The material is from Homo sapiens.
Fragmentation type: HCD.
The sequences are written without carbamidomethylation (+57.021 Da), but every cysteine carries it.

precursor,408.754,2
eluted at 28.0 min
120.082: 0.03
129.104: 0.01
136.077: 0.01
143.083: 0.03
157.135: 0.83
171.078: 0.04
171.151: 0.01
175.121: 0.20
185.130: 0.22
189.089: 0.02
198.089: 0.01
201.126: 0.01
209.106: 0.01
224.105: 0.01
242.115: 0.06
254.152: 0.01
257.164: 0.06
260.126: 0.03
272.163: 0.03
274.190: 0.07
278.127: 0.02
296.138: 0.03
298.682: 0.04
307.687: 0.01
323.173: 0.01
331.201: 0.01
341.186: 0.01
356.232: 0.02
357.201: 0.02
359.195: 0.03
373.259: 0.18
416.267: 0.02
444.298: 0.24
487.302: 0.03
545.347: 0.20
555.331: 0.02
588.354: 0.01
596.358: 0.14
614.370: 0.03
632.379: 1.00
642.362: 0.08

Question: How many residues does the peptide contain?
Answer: Peptide length = 8 residues.

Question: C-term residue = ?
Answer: Arginine, symbol R.

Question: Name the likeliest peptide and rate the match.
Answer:
1. ALSTAVVR 99%

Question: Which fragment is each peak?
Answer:
ion	m/z
y6+	632.379
a2+	157.135
y4+	444.298
b2+	185.130
y5+	545.347
y1+	175.121
y3+	373.259
y2+	274.190
STA-H2O internal	242.115
y2-NH3+	257.164
ST-H2O internal	171.078
y6-H2O+	614.370
STA internal	260.126
STAV internal	359.195
b3+	272.163
y3-NH3+	356.232
ST internal	189.089
b3-H2O+	254.152
y6-H2O++	307.687
LS internal	201.126